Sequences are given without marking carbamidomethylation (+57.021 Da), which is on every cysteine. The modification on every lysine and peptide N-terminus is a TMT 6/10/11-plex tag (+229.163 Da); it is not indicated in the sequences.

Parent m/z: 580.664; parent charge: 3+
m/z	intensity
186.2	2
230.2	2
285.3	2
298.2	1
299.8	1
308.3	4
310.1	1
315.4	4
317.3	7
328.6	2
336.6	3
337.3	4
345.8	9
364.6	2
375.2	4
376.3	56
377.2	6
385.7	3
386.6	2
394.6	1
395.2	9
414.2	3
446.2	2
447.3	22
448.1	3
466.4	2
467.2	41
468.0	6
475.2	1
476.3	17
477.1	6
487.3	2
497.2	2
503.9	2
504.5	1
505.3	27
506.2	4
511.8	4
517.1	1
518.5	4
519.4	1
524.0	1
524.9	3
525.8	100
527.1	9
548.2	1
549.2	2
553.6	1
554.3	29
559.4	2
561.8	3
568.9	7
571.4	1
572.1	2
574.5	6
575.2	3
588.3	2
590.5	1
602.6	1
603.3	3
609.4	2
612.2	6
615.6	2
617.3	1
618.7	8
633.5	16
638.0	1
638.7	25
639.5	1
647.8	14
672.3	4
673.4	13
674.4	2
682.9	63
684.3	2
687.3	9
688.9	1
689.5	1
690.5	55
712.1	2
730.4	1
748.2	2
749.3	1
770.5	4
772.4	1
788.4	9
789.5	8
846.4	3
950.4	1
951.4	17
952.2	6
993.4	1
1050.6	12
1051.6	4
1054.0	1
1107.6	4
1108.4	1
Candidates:
- MNIVTYVGQEK, 99%
Elemental formula: C72[13C]8H132N16[15N]2O22S | Explained intensity: 74% | Bond coverage: 7 of 10 | Taxon: Paratrimastix pyriformis | Neutral mass: 1738.970 Da | Residues the ladder does not order: M1-V4
Matched peaks:
525.8  b7²⁺
682.9  b10²⁺
376.3  y1
690.5  y4 or y10²⁺
467.2  b6-H2O²⁺
554.3  b8²⁺
505.3  y2
447.3  a2
476.3  b6²⁺
951.4  b6
633.5  y3 or y9²⁺
673.4  y4-NH3
1050.6  b7
687.3  b4
345.8  y4²⁺
788.4  b5
395.2  y5²⁺ or b5²⁺
527.1  y7²⁺
618.7  b9²⁺
317.3  y3²⁺
952.2  b6 M+1
377.2  y1 M+1
1107.6  b8
672.3  y4-H2O
770.5  b5-H2O
506.2  y2 M+1
1051.6  b7 M+1
487.3  y2-H2O
674.4  y4-NH3 M+1

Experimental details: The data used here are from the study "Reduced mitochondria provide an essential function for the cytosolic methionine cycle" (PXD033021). The sample originates from Paratrimastix pyriformis. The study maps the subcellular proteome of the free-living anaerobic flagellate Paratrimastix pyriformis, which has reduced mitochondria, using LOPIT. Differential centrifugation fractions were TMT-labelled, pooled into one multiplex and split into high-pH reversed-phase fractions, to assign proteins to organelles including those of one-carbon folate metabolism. Experimental condition: material: cells; tmt channels: differential centrifugation subcellular fractions (LOPIT). enzyme=trypsin. The mass spectrometer used was Orbitrap Fusion, with CID as the fragmentation method. Expect fragment mass errors of up to 0.5 m/z.